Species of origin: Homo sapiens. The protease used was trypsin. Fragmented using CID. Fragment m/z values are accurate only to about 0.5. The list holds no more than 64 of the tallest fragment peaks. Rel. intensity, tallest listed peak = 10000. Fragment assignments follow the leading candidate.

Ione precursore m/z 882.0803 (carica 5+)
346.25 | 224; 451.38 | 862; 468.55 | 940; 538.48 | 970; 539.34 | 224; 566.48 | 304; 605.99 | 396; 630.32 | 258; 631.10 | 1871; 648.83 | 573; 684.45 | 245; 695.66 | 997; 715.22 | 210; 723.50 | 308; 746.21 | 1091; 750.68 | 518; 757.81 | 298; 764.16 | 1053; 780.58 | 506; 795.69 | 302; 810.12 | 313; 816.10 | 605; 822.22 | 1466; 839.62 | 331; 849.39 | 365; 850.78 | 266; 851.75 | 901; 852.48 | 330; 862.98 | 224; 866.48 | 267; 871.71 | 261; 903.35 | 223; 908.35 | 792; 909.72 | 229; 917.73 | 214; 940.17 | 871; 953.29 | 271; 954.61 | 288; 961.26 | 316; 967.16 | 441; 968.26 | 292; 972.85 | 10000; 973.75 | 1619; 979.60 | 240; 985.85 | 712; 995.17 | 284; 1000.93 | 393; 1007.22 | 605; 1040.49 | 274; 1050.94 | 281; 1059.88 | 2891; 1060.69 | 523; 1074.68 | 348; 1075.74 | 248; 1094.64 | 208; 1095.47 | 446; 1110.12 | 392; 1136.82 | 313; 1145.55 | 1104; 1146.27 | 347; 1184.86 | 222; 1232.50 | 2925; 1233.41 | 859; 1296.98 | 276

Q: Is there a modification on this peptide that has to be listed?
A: Yes, the peptide has a TMTpro tag on the N-terminus, a TMTpro tag on K3 and a TMTpro tag on K34.

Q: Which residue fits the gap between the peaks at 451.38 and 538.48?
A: The gap comes to 87.10. The residue that fits is serine (S), residue mass 87.03.

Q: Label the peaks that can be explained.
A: y1+ (451.38); b3++ (468.55); y2+ (538.48); y2+ M+1 (539.34); b6++ (631.10); y11++ (695.66); y4+ (723.50); y12++ (746.21); y5+ (780.58); b11++ (851.75); b3-H2O+ (917.73); b13++ (972.85); y7+ (979.60); y18++ (1059.88); y8-H2O+ (1074.68); y19++ (1110.12); b16++ or y9-H2O+ (1145.55); y21++ (1232.50); y22++ (1296.98)

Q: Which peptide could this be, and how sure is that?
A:
- (tmtpro)-TPK(tmtpro)PVEPAASDLEPFTPTDQSVTPEAIAQGGQSK(tmtpro) (firm)

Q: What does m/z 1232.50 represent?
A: m/z 1232.50 is labelled y21++, which refers to the last 21 residues (PFTPTDQSVTPEAIAQGGQSK), charge 2+.

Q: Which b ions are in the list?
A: b3, b6, b11 and b13.

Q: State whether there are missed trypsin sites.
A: None present.